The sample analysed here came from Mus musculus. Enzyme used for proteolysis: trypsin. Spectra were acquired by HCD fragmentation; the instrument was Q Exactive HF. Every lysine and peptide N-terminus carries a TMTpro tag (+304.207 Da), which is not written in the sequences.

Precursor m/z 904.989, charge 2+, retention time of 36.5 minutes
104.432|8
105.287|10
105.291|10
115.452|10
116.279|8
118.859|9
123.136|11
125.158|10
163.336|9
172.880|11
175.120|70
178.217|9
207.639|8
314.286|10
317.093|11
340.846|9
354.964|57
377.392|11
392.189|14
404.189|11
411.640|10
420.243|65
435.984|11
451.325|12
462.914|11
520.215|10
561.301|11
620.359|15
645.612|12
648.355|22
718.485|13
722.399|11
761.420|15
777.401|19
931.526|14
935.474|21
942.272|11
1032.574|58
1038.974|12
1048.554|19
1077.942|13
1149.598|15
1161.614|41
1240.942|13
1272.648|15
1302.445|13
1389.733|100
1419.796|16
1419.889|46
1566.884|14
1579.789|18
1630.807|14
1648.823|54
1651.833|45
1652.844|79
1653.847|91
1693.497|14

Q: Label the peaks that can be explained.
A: {"175.12": "y1", "420.24": "b1", "561.30": "y5", "620.36": "a3", "648.36": "b3", "761.42": "y7", "777.40": "b4", "931.53": "y9", "935.47": "b6", "1032.57": "y10", "1048.55": "b7", "1149.60": "b8", "1161.61": "y11", "1272.65": "y12-18", "1389.73": "y13"}

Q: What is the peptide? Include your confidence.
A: DVEETGITVASVER [99%]